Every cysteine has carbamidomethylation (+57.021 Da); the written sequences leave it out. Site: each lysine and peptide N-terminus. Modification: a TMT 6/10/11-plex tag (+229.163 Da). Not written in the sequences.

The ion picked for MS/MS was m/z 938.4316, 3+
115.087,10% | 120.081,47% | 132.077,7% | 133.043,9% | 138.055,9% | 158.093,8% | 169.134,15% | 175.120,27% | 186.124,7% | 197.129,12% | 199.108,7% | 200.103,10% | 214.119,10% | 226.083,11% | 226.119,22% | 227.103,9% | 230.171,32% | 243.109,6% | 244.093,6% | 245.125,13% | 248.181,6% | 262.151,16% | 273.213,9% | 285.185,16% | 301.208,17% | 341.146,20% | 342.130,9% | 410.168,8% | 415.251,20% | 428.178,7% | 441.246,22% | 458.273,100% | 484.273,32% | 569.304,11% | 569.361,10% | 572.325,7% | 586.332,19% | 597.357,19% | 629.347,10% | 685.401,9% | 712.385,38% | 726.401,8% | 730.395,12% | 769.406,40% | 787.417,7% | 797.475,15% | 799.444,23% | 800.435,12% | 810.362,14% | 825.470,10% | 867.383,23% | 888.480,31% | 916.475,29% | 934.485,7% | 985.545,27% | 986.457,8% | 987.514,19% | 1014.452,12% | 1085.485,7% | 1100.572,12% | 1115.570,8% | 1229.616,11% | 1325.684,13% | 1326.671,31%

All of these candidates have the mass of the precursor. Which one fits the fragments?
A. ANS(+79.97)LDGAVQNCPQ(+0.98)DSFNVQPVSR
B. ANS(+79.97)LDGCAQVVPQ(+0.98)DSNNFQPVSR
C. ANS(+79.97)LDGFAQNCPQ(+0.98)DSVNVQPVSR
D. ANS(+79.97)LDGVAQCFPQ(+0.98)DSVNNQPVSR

Candidate C, ANS(+79.97)LDGFAQNCPQ(+0.98)DSVNVQPVSR. Count of matched b and y ions: 10 for A, 8 for B, 16 for C and 9 for D.

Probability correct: 0.85
Other possibilities: ANS(+79.97)LDGFAQN(+0.98)CPQDSVNVQPVSR (0.10)
Assignments (best match): 458.273 y4, 120.081 immonium F, 769.406 b6-H3PO4, 712.385 b5-H3PO4, 230.171 intact tag, 484.273 b3-H3PO4, 1326.671 y12, 916.475 b7-H3PO4, 175.120 y1, 985.545 y9, 867.383 b6, 799.444 y7, 441.246 y4-NH3, 226.119 internal-QP, 415.251 b2, 597.357 b4-H3PO4, 987.514 b8-H3PO4, 586.332 y5, 301.208 b1, 262.151 y2, 169.134 internal-PV-CO, 810.362 b5, 245.125 y2-NH3, 1014.452 b7, 1100.572 y10, 800.435 y7 isotope, 197.129 internal-PV, 569.304 y5-NH3, 1229.616 y11, 214.119 internal-VN, 200.103 internal-AQ, 133.043 immonium C(cam), 273.213 a1, 685.401 y6, 342.130 internal-PQ(+0.98)D, 227.103 internal-PQ(+0.98), 158.093 y1-NH3, 986.457 a7, 1115.570 b9-H3PO4, 1085.485 b8, 199.108 internal-PQ(+0.98)-CO, 186.124 internal-VN-CO, 243.109 internal-QN